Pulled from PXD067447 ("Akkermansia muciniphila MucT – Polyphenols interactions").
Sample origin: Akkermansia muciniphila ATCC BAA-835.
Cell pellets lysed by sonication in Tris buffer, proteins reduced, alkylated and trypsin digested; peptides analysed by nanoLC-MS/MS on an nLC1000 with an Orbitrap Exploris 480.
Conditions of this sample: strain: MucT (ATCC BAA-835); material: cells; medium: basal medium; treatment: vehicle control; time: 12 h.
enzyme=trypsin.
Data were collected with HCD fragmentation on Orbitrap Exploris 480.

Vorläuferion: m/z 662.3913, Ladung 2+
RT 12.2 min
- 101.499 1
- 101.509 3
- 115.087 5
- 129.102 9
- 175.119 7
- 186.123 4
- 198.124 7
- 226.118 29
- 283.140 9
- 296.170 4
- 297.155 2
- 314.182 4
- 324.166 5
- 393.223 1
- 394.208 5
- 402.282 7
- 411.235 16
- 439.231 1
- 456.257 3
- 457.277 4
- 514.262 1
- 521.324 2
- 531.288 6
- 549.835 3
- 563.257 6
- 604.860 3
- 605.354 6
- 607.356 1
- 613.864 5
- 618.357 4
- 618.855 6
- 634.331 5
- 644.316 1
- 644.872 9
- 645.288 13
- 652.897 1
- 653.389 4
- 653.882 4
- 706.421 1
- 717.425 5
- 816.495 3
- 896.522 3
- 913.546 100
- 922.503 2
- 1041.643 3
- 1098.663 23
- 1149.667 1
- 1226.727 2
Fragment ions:
175.119  y1+ +R
402.282  y3+ +VK
618.357  y5+ +TD
717.425  y6+ +V
816.495  y7+ +V
913.546  y8+ +P
457.277  y8++
1041.643  y9+ +K
521.324  y9++
1098.663  y10+ +G
549.835  y10++
1226.727  y11+ +Q
613.864  y11++
226.118  b2+ +PQ
283.140  b3+ +G
411.235  b4+ +K
607.356  b6+ +PV
706.421  b7+ +V
922.503  b9+ +TD
1149.667  b11+ +VK
896.522  y8-NH3+
604.860  y11-H2O++
605.354  y11-NH3++
393.223  b4-H2O+
394.208  b4-NH3+
198.124  a2+
653.389  p-H2O++
653.882  p-NH3++
186.123  int. GK
314.182  int. QGK
Suggested sequence: PQGKPVVTDVKR
Estimated probability: 0.99
Mods: none
Molecular formula: C58H102N18O17
Calculated mass: 1322.7670 Da
Matched intensity: 77%
Cleavages seen: 9 of 11
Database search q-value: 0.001
Taxon: Akkermansia muciniphila
Specificity: one end was not made by the enzyme